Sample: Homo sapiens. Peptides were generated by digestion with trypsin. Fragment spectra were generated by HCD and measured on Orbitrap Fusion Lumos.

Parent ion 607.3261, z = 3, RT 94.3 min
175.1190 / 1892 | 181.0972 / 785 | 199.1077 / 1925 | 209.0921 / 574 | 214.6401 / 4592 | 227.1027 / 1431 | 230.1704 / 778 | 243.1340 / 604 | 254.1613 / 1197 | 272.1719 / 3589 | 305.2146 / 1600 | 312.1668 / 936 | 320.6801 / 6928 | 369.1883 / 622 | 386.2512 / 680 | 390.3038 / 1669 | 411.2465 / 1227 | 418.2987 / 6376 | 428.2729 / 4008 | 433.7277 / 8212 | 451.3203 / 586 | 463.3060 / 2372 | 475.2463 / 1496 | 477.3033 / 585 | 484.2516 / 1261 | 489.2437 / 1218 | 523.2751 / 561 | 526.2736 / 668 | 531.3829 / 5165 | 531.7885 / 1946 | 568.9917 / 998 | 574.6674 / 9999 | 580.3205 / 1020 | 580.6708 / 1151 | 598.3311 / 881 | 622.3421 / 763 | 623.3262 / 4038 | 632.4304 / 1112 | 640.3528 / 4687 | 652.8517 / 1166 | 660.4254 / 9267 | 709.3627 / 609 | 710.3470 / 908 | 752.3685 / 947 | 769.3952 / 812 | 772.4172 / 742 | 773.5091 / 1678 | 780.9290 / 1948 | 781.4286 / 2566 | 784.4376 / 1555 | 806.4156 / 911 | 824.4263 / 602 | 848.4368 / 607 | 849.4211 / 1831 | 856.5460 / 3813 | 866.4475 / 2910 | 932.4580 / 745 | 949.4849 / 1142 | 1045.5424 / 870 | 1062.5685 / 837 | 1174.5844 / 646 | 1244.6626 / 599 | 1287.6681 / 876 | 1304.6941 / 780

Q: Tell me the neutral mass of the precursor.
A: From (m/z − 1.00728) × 3 we get 1818.956 Da.

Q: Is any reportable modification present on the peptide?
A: Yes. Modification entry: a TMTpro tag on the N-terminus and phosphorylation on T5.

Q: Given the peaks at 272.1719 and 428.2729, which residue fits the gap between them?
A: The step is 156.1010; arginine (R) has residue mass 156.1011 and matches it.

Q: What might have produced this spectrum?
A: [TMTpro]-ILELT[Phospho]PEPDRPR
Match confidence: 99%

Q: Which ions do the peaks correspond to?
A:
175.12: y1
199.11: PE-CO internal
209.09: PE-H2O internal
214.64: y3(2+)
227.10: PE internal
243.13: LE internal
254.16: y2-H2O
272.17: y2
305.21: intact tag
312.17: y5-NH3(2+)
320.68: y5(2+)
369.19: PDR internal
390.30: a1
411.25: y3-NH3
418.30: b1
428.27: y3
433.73: y7(2+)
475.25: y8-H3PO4(2+)
526.27: y4-NH3
531.38: b2
531.79: y9-H3PO4(2+)
574.67: precursor-H3PO4(3+)
622.34: y5-H2O
623.33: y5-NH3
632.43: a3
640.35: y5
652.85: y11-H3PO4(2+)
660.43: b3
752.37: y6-NH3
769.40: y6
773.51: b4
848.44: y7-H2O
849.42: y7-NH3
856.55: b5-H3PO4
866.45: y7
949.48: y8-H3PO4
1062.57: y9-H3PO4
1304.69: y11-H3PO4